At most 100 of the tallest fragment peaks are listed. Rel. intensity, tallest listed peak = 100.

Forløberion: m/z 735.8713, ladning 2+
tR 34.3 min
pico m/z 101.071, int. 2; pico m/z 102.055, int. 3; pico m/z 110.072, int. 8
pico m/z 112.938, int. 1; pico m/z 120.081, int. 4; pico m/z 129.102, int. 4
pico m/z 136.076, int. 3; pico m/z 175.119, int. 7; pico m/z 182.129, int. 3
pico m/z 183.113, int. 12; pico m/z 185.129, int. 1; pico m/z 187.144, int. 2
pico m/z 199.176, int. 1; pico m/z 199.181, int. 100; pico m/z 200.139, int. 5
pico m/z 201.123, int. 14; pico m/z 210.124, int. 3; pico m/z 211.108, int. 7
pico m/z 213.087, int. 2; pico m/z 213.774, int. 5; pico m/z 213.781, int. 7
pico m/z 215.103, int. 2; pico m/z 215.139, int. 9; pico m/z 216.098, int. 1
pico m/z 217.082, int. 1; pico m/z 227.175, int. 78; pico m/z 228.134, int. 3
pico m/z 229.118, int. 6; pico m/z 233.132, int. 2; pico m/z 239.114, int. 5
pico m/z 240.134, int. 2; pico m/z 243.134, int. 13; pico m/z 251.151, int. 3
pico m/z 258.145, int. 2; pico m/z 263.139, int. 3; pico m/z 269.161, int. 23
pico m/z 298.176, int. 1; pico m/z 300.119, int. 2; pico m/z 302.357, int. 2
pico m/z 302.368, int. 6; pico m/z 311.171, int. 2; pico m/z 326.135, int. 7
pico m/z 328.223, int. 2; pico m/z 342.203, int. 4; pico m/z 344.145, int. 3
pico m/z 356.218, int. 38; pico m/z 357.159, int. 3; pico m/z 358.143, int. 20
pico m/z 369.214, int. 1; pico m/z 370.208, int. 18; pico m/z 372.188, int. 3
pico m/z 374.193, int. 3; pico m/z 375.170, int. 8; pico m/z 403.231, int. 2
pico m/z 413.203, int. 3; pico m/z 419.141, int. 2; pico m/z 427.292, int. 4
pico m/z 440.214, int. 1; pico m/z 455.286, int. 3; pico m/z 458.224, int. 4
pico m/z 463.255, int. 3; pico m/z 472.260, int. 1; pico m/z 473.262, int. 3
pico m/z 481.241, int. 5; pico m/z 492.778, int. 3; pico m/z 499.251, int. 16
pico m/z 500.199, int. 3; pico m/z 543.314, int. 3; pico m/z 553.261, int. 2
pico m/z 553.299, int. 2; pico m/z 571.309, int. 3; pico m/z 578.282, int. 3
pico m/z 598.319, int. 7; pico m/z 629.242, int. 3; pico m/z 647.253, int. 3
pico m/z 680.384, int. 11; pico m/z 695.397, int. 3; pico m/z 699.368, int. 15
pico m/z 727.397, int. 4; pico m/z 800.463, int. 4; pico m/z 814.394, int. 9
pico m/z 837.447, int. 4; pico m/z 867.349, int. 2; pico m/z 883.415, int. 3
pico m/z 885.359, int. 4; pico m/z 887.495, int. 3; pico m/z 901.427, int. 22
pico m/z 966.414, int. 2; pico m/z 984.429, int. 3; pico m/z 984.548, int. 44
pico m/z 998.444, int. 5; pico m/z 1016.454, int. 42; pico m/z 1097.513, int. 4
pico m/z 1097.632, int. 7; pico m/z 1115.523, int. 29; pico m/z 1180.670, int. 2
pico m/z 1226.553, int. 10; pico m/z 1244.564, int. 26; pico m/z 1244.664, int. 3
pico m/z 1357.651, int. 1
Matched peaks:
mz,ion
199.18,a_2
227.18,b_2
1016.45,y_9
356.22,b_3
1115.52,y_10
1244.56,y_11
269.16,y_2
901.43,y_8
370.21,y_3
499.25,y_4
699.37,y_6
201.12,int(TV)
243.13,int(LE)
183.11,int(TV-H2O)
1226.55,y_11-H2O
814.39,y_7
215.14,int(LE-CO)
110.07,H immonium
598.32,y_5
211.11,int(EV-H2O)
326.14,int(EVD-H2O)
229.12,int(EV)
998.44,y_9-H2O
239.11,int(TH)
481.24,y_4-H2O
1097.51,y_10-H2O
342.20,int(LEV)
427.29,a_4
102.06,E immonium
455.29,b_4
251.15,y_2-H2O
883.42,y_8-H2O
344.15,int(EVD)
419.14,int(DSDT)
215.10,int(VD)
328.22,a_3
217.08,int(DT)
1357.65,y_12
Potential peptides:
1) LLEVDSDTVETHL, probability 99%
Molecular formula: C63H103N15O25 | Theoretical neutral mass: 1469.7250 Da | Precursor mass error: +2.1 ppm | Matched intensity: 69% | Cleavages seen: 11 of 12 | Source protein: Lipopolysaccharide assembly protein B (lapB, A0AAN5PF31) | Observed mass: 1469.728 Da | Termini: one end was not made by the enzyme | Order not shown by the fragments: H12-L13

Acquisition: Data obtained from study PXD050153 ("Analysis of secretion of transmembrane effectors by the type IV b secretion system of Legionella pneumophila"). The sample is from Legionella pneumophila. The protease here was trypsin. Measured on Q Exactive (HCD).